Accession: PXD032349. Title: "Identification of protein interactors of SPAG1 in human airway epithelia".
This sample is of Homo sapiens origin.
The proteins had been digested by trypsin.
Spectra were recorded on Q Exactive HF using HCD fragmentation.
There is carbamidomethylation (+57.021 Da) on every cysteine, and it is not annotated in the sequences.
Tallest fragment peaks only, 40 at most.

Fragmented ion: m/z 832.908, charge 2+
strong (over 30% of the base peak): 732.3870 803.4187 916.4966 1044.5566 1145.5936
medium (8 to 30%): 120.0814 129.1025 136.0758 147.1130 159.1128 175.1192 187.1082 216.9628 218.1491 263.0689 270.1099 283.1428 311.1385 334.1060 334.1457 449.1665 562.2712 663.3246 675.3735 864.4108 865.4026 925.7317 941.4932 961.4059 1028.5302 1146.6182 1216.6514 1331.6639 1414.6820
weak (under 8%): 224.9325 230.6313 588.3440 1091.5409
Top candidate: SVM[Oxidation]DATQIAGLNCLR [99%]
Formula: C67H117N21O24S2
Calculated mass: 1663.8022 Da
Share of listed intensity explained: 60%
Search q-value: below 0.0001
Protein's organism: Homo sapiens
Observed mass: 1663.801 Da
Assigned peaks: a2 = 159.1128 | y1 = 175.1192 | b2 = 187.1082 | int(M[Oxidation]D) = 263.0689 | int(M[Oxidation]DA) = 334.1060 | b3 = 334.1457 | b4 = 449.1665 | y4 = 562.2712 | y5 = 675.3735 | y6 = 732.3870 | y7 = 803.4187 | y8 = 916.4966 | y9 = 1044.5566 | y10 = 1145.5936 | y11 = 1216.6514 | y12 = 1331.6639